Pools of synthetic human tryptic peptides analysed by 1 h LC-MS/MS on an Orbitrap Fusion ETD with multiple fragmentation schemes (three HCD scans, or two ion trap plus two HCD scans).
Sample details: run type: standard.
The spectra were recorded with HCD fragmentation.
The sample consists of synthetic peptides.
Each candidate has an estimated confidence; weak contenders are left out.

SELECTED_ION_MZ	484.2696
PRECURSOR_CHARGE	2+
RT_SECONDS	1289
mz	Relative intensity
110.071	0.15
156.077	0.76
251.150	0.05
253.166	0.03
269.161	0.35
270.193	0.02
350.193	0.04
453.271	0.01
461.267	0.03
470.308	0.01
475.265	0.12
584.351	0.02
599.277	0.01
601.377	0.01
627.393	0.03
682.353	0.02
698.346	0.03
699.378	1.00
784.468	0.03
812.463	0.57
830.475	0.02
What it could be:
#1 LRVTNDLH: 99%
Modifications: none | Molecular formula: C41H70N14O13 | Precursor error: -0.0 ppm | Explained intensity: 97% | Residues the ladder does not order: L1-R2
Fragment ions:
110.071: Imm-H
156.077: y1
251.150: y2-H2O
253.166: b2-NH3
269.161: y2
270.193: b2
350.193: b6²⁺
470.308: b4
475.265: prec-H2O²⁺
584.351: b5
599.277: y5
682.353: b6-NH3
698.346: y6
699.378: b6
784.468: a7
812.463: b7